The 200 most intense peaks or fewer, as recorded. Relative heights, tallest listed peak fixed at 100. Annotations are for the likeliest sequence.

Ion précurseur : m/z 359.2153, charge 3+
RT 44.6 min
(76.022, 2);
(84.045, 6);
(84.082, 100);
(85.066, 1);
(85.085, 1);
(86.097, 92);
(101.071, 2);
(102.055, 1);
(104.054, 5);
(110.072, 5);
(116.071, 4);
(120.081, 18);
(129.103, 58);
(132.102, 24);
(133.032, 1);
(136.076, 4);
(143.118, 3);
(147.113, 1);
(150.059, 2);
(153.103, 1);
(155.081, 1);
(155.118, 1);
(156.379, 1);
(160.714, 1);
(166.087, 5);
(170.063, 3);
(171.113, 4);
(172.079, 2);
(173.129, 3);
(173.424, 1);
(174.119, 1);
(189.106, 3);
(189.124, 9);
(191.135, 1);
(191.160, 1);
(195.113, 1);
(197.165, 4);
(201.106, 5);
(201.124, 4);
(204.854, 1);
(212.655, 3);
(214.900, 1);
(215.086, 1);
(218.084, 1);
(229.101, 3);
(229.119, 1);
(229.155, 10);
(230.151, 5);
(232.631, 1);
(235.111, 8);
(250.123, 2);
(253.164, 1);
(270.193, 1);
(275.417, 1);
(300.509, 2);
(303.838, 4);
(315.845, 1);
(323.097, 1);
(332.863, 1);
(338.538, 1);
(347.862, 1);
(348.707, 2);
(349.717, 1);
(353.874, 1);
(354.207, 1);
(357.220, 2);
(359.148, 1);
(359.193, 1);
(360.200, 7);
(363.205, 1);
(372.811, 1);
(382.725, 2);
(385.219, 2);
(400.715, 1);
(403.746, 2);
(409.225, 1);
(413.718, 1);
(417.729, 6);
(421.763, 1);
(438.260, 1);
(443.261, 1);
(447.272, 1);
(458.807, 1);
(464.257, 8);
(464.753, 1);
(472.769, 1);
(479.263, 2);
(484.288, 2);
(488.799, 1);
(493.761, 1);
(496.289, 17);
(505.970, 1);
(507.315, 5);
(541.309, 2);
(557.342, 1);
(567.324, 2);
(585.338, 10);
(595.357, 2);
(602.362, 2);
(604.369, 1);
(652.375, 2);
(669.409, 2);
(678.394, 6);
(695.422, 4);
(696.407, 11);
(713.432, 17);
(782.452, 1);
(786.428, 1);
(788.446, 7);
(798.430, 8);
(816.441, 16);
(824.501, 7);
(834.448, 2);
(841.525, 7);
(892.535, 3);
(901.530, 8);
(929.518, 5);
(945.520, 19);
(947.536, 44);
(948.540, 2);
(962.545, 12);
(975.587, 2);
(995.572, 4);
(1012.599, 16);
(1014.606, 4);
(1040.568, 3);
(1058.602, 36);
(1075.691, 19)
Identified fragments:
- y1 +L, 132.102
- y2 +C, 235.111
- y3 +K, 363.205
- y4 +T, 464.257
- y4++, 232.631
- y7 +RDV, 834.448
- y7++, 417.729
- y8 +I, 947.536
- b6, 713.432
- b6++, 357.220
- b7 +K, 841.525
- b8++ +C, 472.769
- y7-H2O, 816.441
- y8-H2O, 929.518
- b3-NH3++, 191.135
- b4-NH3, 496.289
- b5-NH3, 595.357
- b6-H2O, 695.422
- b6-NH3, 696.407
- b6-NH3++, 348.707
- b7-NH3, 824.501
- internal IRD, 385.219
- internal IRDV, 484.288
- immonium K-NH3, 84.082
- immonium L/I, 86.097
- immonium K-NH3 iso1, 85.085
- y8 iso1, 948.540
Interpretation: KIRDVTKCL
Probability: 99%
Also possible: none
Modified residues: none; Elemental formula: C46H86N14O13S; Calculated mass: 1074.6219 Da; Error: +2.0 ppm; Matched intensity: 49%; Order not shown by the fragments: R3-V5

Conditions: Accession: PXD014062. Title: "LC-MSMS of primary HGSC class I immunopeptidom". Derived from Homo sapiens. Experimental condition: material: ovarian tumor tissue; clinical group: high-grade serous ovarian carcinoma; extract: MHC class I immunoprecipitated peptides (W6/32). No digest: the peptides were measured without adding a protease. Recorded on Q Exactive HF.